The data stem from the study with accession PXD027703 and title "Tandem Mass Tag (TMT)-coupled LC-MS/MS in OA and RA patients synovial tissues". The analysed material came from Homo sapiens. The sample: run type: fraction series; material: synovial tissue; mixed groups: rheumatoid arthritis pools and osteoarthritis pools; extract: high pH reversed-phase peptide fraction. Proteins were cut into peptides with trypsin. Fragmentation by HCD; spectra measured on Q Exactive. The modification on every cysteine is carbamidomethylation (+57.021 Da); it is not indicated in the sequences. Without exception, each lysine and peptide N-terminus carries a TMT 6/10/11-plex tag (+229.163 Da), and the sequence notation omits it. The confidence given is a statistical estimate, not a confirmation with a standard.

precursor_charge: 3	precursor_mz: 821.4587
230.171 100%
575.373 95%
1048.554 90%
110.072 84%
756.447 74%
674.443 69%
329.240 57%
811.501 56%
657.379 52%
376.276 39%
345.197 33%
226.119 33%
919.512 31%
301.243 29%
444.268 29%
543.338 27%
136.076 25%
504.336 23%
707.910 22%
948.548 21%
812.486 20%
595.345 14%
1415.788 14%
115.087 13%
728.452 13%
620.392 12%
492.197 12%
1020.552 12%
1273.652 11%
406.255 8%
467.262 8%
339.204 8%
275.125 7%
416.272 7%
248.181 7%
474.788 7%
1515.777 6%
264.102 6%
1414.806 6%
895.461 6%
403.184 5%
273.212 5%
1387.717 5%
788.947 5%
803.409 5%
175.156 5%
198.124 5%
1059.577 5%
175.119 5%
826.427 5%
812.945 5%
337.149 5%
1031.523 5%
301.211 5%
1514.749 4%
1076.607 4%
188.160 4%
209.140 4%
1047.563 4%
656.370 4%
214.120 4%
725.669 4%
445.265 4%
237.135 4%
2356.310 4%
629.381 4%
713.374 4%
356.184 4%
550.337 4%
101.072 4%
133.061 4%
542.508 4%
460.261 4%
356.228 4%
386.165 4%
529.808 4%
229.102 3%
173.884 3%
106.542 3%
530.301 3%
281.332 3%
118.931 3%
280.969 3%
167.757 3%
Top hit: DVVNVYEPQLQHHVAQK 0.99
Mods: only the fixed ones | Intensity explained: 77% | Bond coverage: 15 of 16 | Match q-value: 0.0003 | Protein: UDP-N-acetylhexosamine pyrophosphorylase (UAP1, Q16222) | Location: 340-356 | Protein's organism: Homo sapiens | Neutral mass: 2461.354 Da
Fragment annotation:
* 376.276 = y1
* 504.336 = y2
* 575.373 = y3
* 674.443 = y4
* 811.501 = y5
* 406.255 = y5++
* 948.548 = y6
* 474.788 = y6++
* 1076.607 = y7
* 595.345 = y8++
* 1414.806 = y10
* 707.910 = y10++
* 1059.577 = y16++
* 345.197 = b1
* 444.268 = b2
* 543.338 = b3
* 657.379 = b4
* 756.447 = b5
* 919.512 = b6
* 1048.554 = b7
* 1273.652 = b9
* 826.427 = b12++
* 530.301 = y7-NH3++
* 1031.523 = b7-NH3
* 416.272 = a2
* 629.381 = a4
* 728.452 = a5
* 1020.552 = a7
* 198.124 = internal-PQ-CO
* 209.140 = internal-HV-CO
* 214.120 = internal-VN
* 226.119 = internal-PQ
* 237.135 = internal-HV
* 275.125 = internal-HH
* 339.204 = internal-PQL
* 403.184 = internal-QHH
* 467.262 = internal-PQLQ
* 101.072 = immonium Q
* 110.072 = immonium H
* 136.076 = immonium Y
* 230.171 = whole tag